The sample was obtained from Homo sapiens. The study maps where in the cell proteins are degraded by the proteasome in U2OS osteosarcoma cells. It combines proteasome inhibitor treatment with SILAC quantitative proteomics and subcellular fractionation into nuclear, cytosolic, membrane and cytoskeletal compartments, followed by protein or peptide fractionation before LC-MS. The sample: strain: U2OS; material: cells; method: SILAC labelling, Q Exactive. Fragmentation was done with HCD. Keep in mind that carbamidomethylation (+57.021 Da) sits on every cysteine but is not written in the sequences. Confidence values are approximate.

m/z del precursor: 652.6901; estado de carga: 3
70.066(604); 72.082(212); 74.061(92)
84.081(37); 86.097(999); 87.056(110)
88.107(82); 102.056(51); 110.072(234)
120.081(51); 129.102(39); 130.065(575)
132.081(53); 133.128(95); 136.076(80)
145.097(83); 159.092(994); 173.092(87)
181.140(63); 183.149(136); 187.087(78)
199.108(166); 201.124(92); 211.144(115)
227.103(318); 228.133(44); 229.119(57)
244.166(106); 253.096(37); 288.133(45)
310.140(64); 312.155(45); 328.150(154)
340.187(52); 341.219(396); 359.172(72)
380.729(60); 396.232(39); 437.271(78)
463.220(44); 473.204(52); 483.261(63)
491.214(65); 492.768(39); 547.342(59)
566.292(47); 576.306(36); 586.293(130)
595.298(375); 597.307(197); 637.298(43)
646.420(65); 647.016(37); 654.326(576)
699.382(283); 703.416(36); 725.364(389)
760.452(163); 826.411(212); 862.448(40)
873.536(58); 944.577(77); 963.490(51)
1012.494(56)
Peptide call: [+42.0106]-QLEIKIPETYPFNPPK
P(correct): 95%
Modifications: acetylation on the N-terminus
Theoretical neutral mass: 1955.0404 Da
Precursor error: +4.1 ppm
Bonds covered: 8 of 15
Source protein: Ubiquitin-conjugating enzyme E2 K (UBE2K, P61086)
Organism: Homo sapiens
Neutral mass: 1955.048 Da
Labelled peaks:
P immonium 70.066
y(1)(2+) 74.061
K-17 immonium 84.081
L/I immonium 86.097
N immonium 87.056
E immonium 102.056
F immonium 120.081
y(1)-18 129.102
Y immonium 136.076
y(4)(2+) 228.133
y(2) 244.166
int. PET-18 310.140
int. PET 328.150
int. IPE 340.187
y(3) 341.219
int. PFN 359.172
int. PETY 491.214
y(10)-18(2+) 586.293
y(10)(2+) 595.298
precursor-17(3+) 647.016
y(6) 699.382
y(7) 862.448
y(8) 963.490